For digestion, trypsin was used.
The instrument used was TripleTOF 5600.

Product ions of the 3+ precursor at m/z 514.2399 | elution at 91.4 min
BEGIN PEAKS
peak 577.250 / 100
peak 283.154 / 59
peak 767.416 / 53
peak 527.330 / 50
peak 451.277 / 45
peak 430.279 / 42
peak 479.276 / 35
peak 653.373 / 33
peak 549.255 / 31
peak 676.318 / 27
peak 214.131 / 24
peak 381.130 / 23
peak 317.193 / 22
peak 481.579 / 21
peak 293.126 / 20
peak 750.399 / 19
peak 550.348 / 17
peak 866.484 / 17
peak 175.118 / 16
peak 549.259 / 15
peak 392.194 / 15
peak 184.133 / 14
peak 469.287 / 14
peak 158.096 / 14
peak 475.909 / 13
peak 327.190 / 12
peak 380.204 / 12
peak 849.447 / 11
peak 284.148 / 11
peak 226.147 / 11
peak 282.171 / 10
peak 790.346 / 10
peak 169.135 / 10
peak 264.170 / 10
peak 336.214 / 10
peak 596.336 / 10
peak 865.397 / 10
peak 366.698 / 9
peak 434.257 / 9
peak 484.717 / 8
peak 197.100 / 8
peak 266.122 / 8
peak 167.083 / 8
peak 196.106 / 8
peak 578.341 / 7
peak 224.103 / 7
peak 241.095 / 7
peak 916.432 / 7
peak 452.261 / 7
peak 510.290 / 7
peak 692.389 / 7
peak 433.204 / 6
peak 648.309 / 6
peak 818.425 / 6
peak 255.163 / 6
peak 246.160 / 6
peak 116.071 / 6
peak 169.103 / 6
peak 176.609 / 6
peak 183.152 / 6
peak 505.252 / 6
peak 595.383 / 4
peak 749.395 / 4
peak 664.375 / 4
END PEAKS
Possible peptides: {"RGS(+79.97)PVVNGS(+79.97)PIAAR": "99%"}
Precursor error: +1.2 ppm
Cleavages seen: 9 of 13
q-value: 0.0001
Precursor neutral mass: 1539.698 Da
Residues whose order the peaks leave open: R1-G2, P4-V5, N7-S9
Interpreted peaks:
m/z 577.250: b5
m/z 283.154: b3-H3PO4
m/z 767.416: y8-H3PO4
m/z 527.330: y5
m/z 430.279: y4
m/z 479.276: b5-H3PO4
m/z 653.373: y7-H3PO4
m/z 549.255: a5
m/z 676.318: b6
m/z 214.131: b2
m/z 381.130: b3
m/z 317.193: y3
m/z 481.579: prec-H3PO4+++
m/z 866.484: y9-H3PO4
m/z 175.118: y1
m/z 327.190: y7-H3PO4++
m/z 380.204: b4-H3PO4
m/z 264.170: y5++
m/z 865.397: y8
m/z 197.100: b2-NH3
m/z 578.341: b6-H3PO4
m/z 692.389: b7-H3PO4
m/z 433.204: y8++
m/z 246.160: y2
m/z 749.395: b8-H3PO4